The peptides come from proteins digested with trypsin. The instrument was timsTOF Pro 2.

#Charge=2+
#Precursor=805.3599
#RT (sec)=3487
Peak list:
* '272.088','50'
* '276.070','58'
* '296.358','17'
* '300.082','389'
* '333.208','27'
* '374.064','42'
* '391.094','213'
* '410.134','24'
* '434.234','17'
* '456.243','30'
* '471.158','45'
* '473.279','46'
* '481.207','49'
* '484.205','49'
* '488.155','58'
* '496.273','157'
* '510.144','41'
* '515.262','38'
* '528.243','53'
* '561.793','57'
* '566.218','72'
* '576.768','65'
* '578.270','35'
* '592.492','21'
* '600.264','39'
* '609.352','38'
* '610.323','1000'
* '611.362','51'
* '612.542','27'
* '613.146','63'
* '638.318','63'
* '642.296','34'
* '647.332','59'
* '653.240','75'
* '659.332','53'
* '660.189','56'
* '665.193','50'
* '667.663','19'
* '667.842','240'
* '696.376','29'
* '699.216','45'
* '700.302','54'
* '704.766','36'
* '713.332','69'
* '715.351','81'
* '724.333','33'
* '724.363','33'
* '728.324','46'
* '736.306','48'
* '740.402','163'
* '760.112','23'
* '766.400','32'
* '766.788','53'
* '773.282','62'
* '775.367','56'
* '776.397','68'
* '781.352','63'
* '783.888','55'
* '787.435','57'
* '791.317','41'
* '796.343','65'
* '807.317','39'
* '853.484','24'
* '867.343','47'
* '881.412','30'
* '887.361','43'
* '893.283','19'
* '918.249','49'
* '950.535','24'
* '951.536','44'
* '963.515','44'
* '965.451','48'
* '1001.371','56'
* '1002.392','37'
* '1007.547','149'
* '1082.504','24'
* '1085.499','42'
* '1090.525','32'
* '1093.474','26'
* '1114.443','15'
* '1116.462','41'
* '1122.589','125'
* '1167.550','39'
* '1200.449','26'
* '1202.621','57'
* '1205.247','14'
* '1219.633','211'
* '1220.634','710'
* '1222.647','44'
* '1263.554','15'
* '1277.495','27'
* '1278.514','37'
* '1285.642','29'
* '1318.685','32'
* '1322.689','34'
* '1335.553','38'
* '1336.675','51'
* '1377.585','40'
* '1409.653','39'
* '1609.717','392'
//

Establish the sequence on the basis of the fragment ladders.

Precursor record: m/z 805.3599 | charge 2+ | neutral mass 1608.705 Da.

y ladder as read from the C-terminus, with water plus a proton (19.018) as the base:
y? 333.208: +314.190 = a gap that may be K + W (this step gives no order)
y? 496.273: +163.065 = Y
y? 609.352: +113.079 = L/I
y? 740.402: +131.050 = M
y? 853.484: +113.082 = L/I
y? 950.535: +97.051 = P
y? 1007.547: +57.012 = G
y? 1122.589: +115.042 = a mass that would fit D
y? 1219.633: +97.044 = P
From the end of the y ladder to the whole peptide (MH+): 390.08 = residues left unassigned

Here is the b series, read from the N-terminus and starting from a proton (1.007):
b2 276.070: +275.063 = a gap that may be C(+57.02) + D (this step gives no order)
b3 391.094: +115.024 = D
b? 660.189: +269.095 = residues left unassigned
b? 1001.371: +341.182 = residues left unassigned
b? 1114.443: +113.072 = L/I
b? 1277.495: +163.052 = Y
From the end of the b ladder to the whole peptide (MH+, less water): 314.21 = residues left unassigned

Together the steps give [275.063 Da]DP[115.042 Da]GPLMLY[314.190 Da], with each open stretch written as its mass. Mass does not tell L from I, so L stands for either.

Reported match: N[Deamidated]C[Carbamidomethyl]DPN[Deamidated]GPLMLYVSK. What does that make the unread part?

- N[Deamidated]C[Carbamidomethyl]: calculated 275.058, observed 275.063
- N[Deamidated]: calculated 115.027, observed 115.042
- VSK: calculated 314.195, observed 314.190
The whole peptide comes to 1608.716 Da, against 1608.705 measured.

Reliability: 0.99
Annotated peaks:
  276.070 b2
  333.208 y3
  374.064 b3-NH3
  391.094 b3
  496.273 y4
  561.793 y10++
  609.352 y5
  610.323 y11++
  659.332 y12-NH3++
  660.189 b6
  667.842 y12++
  740.402 y6
  853.484 y7
  950.535 y8
  1001.371 b9
  1007.547 y9
  1114.443 b10
  1122.589 y10
  1202.621 y11-NH3
  1219.633 y11
  1277.495 b11
  1609.717 prec